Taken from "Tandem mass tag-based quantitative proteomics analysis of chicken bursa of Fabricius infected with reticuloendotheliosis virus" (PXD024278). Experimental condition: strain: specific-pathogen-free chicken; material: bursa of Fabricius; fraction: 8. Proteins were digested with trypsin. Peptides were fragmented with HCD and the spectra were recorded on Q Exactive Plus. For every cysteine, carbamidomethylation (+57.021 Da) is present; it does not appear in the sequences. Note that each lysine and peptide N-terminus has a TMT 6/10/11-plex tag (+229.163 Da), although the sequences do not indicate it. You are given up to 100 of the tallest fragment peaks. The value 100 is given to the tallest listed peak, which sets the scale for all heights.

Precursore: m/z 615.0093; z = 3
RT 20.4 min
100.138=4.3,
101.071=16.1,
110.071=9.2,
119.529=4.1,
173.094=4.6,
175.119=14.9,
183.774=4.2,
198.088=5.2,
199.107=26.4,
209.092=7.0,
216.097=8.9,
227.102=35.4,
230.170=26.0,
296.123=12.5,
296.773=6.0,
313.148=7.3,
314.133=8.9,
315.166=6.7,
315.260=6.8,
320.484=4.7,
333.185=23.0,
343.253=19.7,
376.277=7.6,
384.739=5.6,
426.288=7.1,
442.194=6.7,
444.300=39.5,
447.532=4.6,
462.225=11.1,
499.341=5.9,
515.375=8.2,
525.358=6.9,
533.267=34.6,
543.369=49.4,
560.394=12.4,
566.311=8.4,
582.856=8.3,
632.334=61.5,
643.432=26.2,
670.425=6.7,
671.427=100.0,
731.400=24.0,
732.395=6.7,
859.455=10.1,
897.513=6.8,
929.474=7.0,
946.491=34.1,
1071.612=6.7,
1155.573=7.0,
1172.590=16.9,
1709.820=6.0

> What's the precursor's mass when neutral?
1842.006 Da, from (m/z − 1.00728) × 3.

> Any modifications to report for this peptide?
Nope.

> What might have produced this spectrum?
- ITVQPESQVVAEGTR (0.99)

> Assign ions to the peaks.
b4 at 671.427, y6 at 632.334, b3 at 543.369, b2 at 444.300, internal PE at 227.102, y5 at 533.267, y9 at 946.491, internal PE-28 at 199.107, a4 at 643.432, whole tag at 230.170, y7 at 731.400, y3 at 333.185, b1 at 343.253, y11 at 1172.590, imm Q at 101.071, y1 at 175.119, internal PES-18 at 296.123, y4 at 462.225, y8 at 859.455, internal SQ at 216.097, internal PES at 314.133, a3 at 515.375, b2-18 at 426.288, internal PE-18 at 209.092, y11-17 at 1155.573, y9-17 at 929.474, b3-18 at 525.358, b6 at 897.513, a1 at 315.260, internal SQV at 315.166, internal QPES at 442.194, internal SQ-18 at 198.088

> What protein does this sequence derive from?
Paracaspase 2 (PCASP2, A0A8V1AF14), residues 108 to 122 (other genes whose proteins hold it: 1).

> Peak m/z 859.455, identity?
m/z: 859.455 | Ion: y8 | Description: the last 8 residues (QVVAEGTR), charge 1+

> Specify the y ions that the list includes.
y1, y3, y4, y5, y6, y7, y8, y9 and y11.

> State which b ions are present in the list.
b1, b2, b3, b4 and b6.